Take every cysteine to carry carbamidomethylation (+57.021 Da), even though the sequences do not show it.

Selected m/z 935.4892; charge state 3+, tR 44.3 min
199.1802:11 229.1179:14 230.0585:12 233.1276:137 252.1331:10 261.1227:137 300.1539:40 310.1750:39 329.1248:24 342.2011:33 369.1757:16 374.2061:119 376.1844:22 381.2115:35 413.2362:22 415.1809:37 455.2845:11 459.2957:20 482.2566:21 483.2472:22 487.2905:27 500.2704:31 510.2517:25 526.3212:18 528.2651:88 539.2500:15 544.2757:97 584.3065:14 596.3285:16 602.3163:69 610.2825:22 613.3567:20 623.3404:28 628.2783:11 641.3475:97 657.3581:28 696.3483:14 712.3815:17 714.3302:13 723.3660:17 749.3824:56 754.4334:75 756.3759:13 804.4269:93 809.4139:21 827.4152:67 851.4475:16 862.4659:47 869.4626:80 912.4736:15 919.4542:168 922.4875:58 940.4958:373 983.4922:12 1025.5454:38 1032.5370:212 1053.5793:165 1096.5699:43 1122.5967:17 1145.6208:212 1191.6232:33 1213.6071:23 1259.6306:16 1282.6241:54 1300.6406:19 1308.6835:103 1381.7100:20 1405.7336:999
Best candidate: LGEDIILDAICSVPYLIDFIYAYK
Assignment confidence: very strong
Modified residues: only the fixed ones
Formula: C133H202N26O38S
Precursor error: +2.3 ppm
Bonds covered: 20 of 23
Source protein: RNA polymerase sigma factor RpoD (rpoD, P55993)
Residues: 187-210
Residues the ladder does not order: L1-E3, Y23-K24
Peaks accounted for: {"int DI": 229.1179, "int PY-28": 233.1276, "int PY": 261.1227, "b3": 300.1539, "y2": 310.1750, "int DII": 342.2011, "int PYL": 374.2061, "int IDF": 376.1844, "y3": 381.2115, "int ILDA": 413.2362, "b4": 415.1809, "int DIIL": 455.2845, "int PYLI": 487.2905, "a5": 500.2704, "b5-18": 510.2517, "b5": 528.2651, "int DFIY": 539.2500, "y4": 544.2757, "int PYLID": 602.3163, "a6": 613.3567, "b6-18": 623.3404, "b6": 641.3475, "y5": 657.3581, "int PYLIDF": 749.3824, "b7": 754.4334, "y6": 804.4269, "b8-18": 851.4475, "b8": 869.4626, "y7": 919.4542, "b9-18": 922.4875, "b9": 940.4958, "y8": 1032.5370, "b10": 1053.5793, "y9": 1145.6208, "b11": 1213.6071, "b12-18": 1282.6241, "b12": 1300.6406, "y10": 1308.6835, "b13-18": 1381.7100, "y11": 1405.7336}

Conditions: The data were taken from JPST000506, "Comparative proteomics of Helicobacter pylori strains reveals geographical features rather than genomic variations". Sample conditions: organism: Helicobacter pylori. Enzyme: trypsin.